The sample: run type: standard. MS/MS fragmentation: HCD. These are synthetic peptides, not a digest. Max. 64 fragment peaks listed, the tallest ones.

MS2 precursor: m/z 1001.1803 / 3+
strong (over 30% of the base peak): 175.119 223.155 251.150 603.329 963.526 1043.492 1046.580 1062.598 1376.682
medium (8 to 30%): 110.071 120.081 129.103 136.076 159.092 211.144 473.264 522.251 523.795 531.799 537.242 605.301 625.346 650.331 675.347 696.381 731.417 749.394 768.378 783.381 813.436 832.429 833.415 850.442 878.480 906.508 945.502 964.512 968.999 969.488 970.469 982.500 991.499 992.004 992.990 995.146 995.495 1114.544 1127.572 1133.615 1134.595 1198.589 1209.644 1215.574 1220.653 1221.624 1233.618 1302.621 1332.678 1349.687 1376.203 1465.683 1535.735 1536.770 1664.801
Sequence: HIGNDIVTIVFQEGEESSPAFKPSMIR - 0.99
Modifications: none
Molecular formula: C133H209N35O42S
Calculated mass: 3000.5015 Da
Precursor error: +5.8 ppm
Intensity explained: 59%
Bonds covered: 18 of 26
Annotation:
m/z 175.12: y1 +R
m/z 603.33: y5
m/z 731.42: y6 +K
m/z 878.48: y7 +F
m/z 1046.58: y9 +PA
m/z 523.80: y9++
m/z 1133.62: y10 +S
m/z 1220.65: y11 +S
m/z 1349.69: y12 +E
m/z 675.35: y12++
m/z 1535.74: y14 +GE
m/z 768.38: y14++
m/z 1664.80: y15 +E
m/z 970.47: y17++ +FQ
m/z 1376.20: y25++
m/z 251.15: b2 +HI
m/z 537.24: b5 +GND
m/z 650.33: b6 +I
m/z 749.39: b7 +V
m/z 850.44: b8 +T
m/z 963.53: b9 +I
m/z 1062.60: b10 +V
m/z 531.80: b10++
m/z 1209.64: b11 +F
m/z 1332.68: y12-NH3
m/z 832.43: b8-H2O
m/z 833.42: b8-NH3
m/z 945.50: b9-H2O
m/z 473.26: b9-H2O++
m/z 223.16: a2
m/z 995.50: precursor-NH3+++
m/z 110.07: immonium H
m/z 120.08: immonium F